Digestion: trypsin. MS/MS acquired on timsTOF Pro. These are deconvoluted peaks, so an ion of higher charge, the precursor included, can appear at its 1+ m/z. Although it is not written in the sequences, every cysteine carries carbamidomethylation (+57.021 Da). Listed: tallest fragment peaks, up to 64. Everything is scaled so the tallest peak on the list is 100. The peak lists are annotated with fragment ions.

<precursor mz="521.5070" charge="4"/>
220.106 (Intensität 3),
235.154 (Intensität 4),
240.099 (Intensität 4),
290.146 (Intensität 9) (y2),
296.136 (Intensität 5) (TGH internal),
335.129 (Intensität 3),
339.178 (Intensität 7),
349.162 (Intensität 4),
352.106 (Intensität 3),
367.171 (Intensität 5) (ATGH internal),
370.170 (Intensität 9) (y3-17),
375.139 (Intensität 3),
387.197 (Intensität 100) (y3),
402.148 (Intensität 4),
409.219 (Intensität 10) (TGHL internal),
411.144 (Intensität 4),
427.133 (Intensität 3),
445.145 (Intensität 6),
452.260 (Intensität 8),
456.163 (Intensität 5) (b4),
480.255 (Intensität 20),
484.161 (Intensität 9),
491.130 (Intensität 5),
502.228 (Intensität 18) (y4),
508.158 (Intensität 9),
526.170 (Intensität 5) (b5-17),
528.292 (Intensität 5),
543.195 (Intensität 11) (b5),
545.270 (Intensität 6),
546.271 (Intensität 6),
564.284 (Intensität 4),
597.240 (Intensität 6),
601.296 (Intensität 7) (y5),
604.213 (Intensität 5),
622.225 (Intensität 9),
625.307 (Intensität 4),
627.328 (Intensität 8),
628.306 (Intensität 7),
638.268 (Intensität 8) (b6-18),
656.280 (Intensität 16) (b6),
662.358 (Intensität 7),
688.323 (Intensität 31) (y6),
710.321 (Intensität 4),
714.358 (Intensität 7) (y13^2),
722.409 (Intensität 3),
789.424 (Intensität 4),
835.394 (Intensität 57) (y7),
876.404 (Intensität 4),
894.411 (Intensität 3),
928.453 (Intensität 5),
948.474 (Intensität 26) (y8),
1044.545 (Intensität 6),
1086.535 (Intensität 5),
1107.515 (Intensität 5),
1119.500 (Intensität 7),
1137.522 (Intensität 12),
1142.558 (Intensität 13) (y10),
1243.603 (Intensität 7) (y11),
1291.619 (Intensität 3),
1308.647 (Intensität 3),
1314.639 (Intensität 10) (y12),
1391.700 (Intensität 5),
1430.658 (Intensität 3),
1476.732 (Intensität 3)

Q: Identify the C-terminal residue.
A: That is arginine (R).

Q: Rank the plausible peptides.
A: NGM(+15.99)HSLIATGHLFSVDPDR - very high

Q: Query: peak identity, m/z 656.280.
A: That's b6 at m/z 656.280, in other words the first 6 residues (NGMHSL), charge 1+.